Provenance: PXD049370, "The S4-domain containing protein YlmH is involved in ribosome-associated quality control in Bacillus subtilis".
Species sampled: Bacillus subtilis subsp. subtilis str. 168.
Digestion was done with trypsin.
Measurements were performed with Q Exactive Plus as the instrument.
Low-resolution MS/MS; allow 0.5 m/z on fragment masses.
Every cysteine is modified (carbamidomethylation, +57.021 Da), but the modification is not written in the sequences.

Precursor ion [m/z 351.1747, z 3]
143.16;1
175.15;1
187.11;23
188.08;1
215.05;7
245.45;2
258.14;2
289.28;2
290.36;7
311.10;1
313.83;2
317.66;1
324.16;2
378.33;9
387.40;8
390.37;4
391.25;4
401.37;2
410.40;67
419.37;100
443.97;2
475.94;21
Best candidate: TLEEM[+15.9949]KER
Assignment confidence: confident, 98%
Mods: oxidation on M5; Formula: C42H74N12O17S; Precursor error: +0.7 ppm; Share of listed intensity explained: 83%; Bond coverage: 3 of 7; From protein: Putative TrmH family tRNA/rRNA methyltransferase YacO (yacO, Q06753); Protein's organism: Bacillus subtilis
Assigned peaks: [(187.11, "a2+"), (215.05, "b2+"), (290.36, "y4++"), (410.40, "y6-H2O++"), (419.37, "y6++"), (475.94, "y7++")]